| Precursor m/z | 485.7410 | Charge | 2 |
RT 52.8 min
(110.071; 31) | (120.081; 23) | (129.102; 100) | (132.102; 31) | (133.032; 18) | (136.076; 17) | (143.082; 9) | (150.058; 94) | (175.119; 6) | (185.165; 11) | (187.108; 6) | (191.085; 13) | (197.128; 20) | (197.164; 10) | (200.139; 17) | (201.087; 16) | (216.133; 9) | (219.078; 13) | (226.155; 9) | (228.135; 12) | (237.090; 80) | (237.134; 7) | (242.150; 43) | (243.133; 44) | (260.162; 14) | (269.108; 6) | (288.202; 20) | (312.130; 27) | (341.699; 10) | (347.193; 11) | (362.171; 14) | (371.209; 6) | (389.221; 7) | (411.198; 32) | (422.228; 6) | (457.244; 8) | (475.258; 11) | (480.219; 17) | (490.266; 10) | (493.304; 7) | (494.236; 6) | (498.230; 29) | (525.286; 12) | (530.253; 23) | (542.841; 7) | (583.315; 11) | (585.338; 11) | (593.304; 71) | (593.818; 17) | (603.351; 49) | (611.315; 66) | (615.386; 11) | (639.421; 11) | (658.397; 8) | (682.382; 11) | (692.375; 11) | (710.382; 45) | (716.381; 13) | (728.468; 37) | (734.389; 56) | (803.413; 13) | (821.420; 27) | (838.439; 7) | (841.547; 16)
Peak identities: 150.058 = y1+ | 237.090 = y2+ | 226.155 = b2+ | 389.221 = b3+ | 490.266 = b4+ | 603.351 = b5+ | 734.389 = b6+ | 821.420 = b7+ | 219.078 = y2-H2O+ | 371.209 = b3-H2O+ | 585.338 = b5-H2O+ | 716.381 = b6-H2O+ | 803.413 = b7-H2O+ | 362.171 = internal PYT | 475.258 = internal PYTL | 136.076 = Y immonium
Sequence: KPYTLMSM
Estimated confidence: 99%
Also possible: none
PTMs: none | Molecular formula: C43H71N9O12S2 | Monoisotopic mass: 969.4664 Da | Error: +1.1 ppm | Backbone bonds with an ion: 6 of 7 | Protein match: Proteasome subunit beta type-3 (PSMB3, P49720) | Location: 83-90 | Species: Homo sapiens | Neutral mass: 969.467 Da | Order taken from the database: K1-P2

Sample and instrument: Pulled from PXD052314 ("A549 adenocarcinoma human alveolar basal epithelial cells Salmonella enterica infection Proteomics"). Organisms in this study: Escherichia coli and Homo sapiens. Undigested sample; no protease applied. Instrument = Orbitrap Exploris 480; fragmentation = HCD.